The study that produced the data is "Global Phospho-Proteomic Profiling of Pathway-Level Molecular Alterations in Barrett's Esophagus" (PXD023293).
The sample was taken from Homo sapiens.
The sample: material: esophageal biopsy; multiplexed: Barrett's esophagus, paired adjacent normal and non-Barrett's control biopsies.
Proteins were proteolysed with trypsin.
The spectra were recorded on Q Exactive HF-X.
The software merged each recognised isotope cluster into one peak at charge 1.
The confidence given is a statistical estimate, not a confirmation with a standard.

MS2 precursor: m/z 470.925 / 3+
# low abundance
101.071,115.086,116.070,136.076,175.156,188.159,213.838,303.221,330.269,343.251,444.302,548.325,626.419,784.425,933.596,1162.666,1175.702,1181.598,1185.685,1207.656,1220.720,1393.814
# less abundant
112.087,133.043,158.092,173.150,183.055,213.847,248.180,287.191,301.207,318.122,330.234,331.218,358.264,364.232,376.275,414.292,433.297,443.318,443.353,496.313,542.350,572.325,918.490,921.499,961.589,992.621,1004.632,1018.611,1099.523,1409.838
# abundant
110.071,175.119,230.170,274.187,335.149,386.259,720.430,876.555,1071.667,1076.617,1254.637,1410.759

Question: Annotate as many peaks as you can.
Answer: y1 +R (175.119); y2 +C(cam) (335.149); b1 +(tmt)-T (331.218); b2 +L (444.302); b4 +C(cam)K(tmt) (961.589); b5 +D (1076.617); y1-NH3 (158.092); y2-NH3 (318.122); a1 (303.221); a4 (933.596); precursor (1410.759); Imm-R-NH3 (112.087); Imm-C(cam) (133.043); cleaved tag (230.170)

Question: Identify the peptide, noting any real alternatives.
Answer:
- (tmt)-TLC(cam)K(tmt)DC(cam)R (firm)